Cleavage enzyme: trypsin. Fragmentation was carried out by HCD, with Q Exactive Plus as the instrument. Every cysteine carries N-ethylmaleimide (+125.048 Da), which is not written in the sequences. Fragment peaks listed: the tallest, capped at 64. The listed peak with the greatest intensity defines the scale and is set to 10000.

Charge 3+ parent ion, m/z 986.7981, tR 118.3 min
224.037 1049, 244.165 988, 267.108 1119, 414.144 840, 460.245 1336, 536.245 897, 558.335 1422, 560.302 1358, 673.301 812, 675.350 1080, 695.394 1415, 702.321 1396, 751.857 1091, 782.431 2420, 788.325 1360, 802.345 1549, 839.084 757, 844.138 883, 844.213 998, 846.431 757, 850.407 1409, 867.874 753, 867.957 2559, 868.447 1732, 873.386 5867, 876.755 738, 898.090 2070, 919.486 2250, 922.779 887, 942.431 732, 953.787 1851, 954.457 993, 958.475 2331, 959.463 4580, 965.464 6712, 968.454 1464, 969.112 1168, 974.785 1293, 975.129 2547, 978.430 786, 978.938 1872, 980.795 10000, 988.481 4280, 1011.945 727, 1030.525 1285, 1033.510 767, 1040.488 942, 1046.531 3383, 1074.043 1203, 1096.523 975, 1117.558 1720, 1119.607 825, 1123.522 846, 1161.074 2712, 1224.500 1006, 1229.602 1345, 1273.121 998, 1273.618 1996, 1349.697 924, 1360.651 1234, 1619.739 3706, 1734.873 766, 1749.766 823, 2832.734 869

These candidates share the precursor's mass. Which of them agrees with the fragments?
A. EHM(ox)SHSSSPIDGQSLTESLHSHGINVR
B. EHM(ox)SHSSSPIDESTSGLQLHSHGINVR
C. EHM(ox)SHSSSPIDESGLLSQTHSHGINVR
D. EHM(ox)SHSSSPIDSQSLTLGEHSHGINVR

A

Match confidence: firm, 99%
Peak annotations: 980.795 [parent-H2O 3+], 965.464 [parent-CH4SO 3+], 1161.074 [y(22) 2+], 782.431 [y(7)], 919.486 [y(8)], 898.090 [y(25) 3+], 1273.618 [y(24) 2+ 13C], 1117.558 [y(21) 2+], 558.335 [y(5)], 695.394 [y(6)], 560.302 [y(10) 2+], 1229.602 [y(23) 2+], 460.245 [y(8) 2+], 1030.525 [y(19) 2+], 1074.043 [y(20) 2+], 267.108 [b(2)], 675.350 [y(12) 2+], 1224.500 [b(11)], 1273.121 [y(24) 2+], 1349.697 [y(12)], 414.144 [b(3)], 1119.607 [y(10)], 1734.873 [y(16)], 1011.945 [b(19)-NH3 2+]